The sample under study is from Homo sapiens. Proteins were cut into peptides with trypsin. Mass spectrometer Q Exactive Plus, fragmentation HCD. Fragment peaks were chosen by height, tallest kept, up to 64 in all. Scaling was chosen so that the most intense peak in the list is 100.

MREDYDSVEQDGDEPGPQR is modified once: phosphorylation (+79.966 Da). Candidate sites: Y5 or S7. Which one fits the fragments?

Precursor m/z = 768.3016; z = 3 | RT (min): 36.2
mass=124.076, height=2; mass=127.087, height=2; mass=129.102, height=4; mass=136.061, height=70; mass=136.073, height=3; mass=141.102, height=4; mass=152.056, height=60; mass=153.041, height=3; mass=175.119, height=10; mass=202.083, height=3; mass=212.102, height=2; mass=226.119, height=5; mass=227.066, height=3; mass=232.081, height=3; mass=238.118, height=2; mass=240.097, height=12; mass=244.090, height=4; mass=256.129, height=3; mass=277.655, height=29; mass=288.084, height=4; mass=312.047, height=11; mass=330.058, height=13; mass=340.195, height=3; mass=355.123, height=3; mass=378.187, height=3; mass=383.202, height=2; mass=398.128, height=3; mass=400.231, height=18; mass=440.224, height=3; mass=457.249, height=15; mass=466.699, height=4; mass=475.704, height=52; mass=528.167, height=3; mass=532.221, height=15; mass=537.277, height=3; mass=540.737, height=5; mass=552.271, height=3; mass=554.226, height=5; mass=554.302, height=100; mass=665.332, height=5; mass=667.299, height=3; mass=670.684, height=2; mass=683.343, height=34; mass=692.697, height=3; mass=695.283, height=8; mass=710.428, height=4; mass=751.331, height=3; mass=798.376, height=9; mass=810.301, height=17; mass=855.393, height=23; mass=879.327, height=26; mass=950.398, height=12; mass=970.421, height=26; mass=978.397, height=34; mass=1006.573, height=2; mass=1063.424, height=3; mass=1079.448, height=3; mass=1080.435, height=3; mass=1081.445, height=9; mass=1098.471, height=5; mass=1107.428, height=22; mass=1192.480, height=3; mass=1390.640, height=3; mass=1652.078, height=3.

Ion evidence (b5 at 695.283 and b6 at 810.301) fits S7, not Y5. With the modification at S7, the peptide reads MREDYDS[Phospho]VEQDGDEPGPQR.

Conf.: secure
What each peak is:
- Imm-Y, 136.073
- y1, 175.119
- PQ internal, 226.119
- QD internal, 244.090
- y5++, 277.655
- DGD internal, 288.084
- y3-NH3, 383.202
- y3, 400.231
- y4-NH3, 440.224
- y4, 457.249
- b4, 532.221
- y5-NH3, 537.277
- y10-H2O++, 540.737
- b9-H3PO4++, 554.226
- y5, 554.302
- y6-H2O, 665.332
- y6, 683.343
- b5, 695.283
- y7, 798.376
- b6, 810.301
- y8, 855.393
- b7-H3PO4, 879.327
- y9, 970.421
- b8-H3PO4, 978.397
- y10-NH3, 1081.445
- y10, 1098.471
- b9-H3PO4, 1107.428